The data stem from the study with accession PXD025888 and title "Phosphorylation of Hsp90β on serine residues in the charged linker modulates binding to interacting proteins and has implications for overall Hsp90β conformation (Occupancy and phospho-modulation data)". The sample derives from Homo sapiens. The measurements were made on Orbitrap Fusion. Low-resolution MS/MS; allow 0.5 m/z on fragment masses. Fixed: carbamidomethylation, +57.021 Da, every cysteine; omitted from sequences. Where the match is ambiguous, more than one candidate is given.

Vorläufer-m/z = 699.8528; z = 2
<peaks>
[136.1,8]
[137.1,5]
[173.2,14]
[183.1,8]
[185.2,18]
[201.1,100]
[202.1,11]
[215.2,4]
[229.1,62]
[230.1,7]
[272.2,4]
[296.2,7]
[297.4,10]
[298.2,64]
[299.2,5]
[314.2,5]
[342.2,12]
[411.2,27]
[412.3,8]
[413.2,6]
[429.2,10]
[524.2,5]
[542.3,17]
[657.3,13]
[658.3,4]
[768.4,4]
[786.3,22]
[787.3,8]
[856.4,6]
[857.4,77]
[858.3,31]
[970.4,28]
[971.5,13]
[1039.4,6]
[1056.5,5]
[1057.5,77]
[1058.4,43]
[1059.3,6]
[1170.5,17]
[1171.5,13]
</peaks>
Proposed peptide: DIISIAEDEDLR[Label:13C(6)15N(4)]
P(correct): 99%
Modified residues: a heavy SILAC label on R12
Calculated mass: 1397.6914 Da
Source protein: X-ray repair cross-complementing protein 6 (XRCC6, P12956)
Location: 219-230
Taxon: Homo sapiens
Order not shown by the fragments: D1-I2, D8-E9
Marked peaks: a2+ = 201.1, y9+ = 1057.5, y7+ = 857.4, y2+ = 298.2, b2+ = 229.1, y9+ 13C = 1058.4, y7+ 13C = 858.3, y8+ = 970.4, b4-H2O+ = 411.2, y6+ = 786.3, y1+ = 185.2, y10+ = 1170.5, y4+ or b5+ = 542.3, y5+ = 657.3, y10+ 13C = 1171.5, y8+ 13C = 971.5, b3+ = 342.2, b4+ = 429.2, y6+ 13C = 787.3, b4-H2O+ 13C = 412.3, y3+ = 413.2, y9-H2O+ = 1039.4, a3+ = 314.2, y6-H2O+ = 768.4, y5+ 13C = 658.3